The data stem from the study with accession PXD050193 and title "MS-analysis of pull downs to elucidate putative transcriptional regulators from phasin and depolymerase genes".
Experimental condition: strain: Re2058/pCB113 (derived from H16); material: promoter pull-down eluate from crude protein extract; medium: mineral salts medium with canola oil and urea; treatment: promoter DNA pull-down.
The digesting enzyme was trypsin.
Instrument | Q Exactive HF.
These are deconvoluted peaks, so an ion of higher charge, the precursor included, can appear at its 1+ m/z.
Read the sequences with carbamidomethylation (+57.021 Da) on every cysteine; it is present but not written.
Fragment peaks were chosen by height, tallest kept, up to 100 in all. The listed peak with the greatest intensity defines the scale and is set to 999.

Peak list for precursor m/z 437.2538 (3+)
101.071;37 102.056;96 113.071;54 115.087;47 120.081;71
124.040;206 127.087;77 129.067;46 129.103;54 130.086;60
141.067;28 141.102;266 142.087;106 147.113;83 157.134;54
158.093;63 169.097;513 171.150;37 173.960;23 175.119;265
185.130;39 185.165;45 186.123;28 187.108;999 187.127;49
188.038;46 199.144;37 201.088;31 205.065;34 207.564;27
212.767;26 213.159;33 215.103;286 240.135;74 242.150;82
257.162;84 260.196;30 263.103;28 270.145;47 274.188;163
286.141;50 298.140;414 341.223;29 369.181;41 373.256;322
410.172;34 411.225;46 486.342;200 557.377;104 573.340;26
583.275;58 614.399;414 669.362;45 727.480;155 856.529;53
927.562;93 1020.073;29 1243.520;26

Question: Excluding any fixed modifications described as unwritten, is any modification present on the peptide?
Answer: No, none.

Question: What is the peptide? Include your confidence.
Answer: DVAPAELGALVVR (prob. 0.99)

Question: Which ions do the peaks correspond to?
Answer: 187.11 a2 | 169.10 AP internal | 298.14 PAE internal | 614.40 y6 | 373.26 y3 | 215.10 b2 | 141.10 AP-CO internal | 175.12 y1 | 486.34 y4 | 274.19 y2 | 727.48 y7 | 557.38 y5 | 102.06 Imm-E | 927.56 y9 | 257.16 y2-NH3 | 242.15 LGA internal | 240.14 APA internal | 158.09 y1-NH3 | 583.28 b6 | 157.13 AL-CO internal | 856.53 y8 | 286.14 b3 | 411.23 PAEL internal | 129.07 GA internal | 185.17 LV-CO internal | 185.13 AL internal | 101.07 GA-CO internal | 199.14 VV internal | 171.15 VV-CO internal | 213.16 LV internal | 201.09 AE internal

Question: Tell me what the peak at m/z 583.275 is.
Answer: At m/z 583.275 the ion is b6, which denotes the first 6 residues (DVAPAE), charge 1+.

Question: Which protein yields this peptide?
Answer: Beta-ketothiolase BktB (bktB, Q0KBP1), residues 24 to 36.